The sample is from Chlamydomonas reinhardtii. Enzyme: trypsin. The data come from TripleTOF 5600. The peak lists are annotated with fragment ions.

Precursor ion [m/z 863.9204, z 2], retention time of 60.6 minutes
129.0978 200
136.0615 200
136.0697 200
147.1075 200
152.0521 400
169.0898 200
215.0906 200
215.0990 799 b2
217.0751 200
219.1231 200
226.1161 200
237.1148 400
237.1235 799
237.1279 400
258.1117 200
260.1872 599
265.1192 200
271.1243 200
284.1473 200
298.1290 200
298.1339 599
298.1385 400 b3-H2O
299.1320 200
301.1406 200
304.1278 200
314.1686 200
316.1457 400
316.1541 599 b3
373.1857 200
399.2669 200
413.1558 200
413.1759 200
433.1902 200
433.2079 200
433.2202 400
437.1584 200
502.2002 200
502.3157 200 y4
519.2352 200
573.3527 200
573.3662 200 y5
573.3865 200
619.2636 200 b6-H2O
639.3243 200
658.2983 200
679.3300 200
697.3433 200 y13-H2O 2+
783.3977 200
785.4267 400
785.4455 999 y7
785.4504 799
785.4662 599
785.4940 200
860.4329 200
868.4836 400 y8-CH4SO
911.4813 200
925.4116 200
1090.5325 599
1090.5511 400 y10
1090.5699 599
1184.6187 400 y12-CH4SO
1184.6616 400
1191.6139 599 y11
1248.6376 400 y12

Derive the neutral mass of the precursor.
Neutral mass = 2 × (m/z − 1.00728) = 1725.826 Da.

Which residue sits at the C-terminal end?
K (lysine).

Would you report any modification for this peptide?
Yes. To be listed: oxidation on M9.

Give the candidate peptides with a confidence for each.
  VDTYGTGTM[Oxidation]PDAEILK (confidence 99%)

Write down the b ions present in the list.
b2 and b3.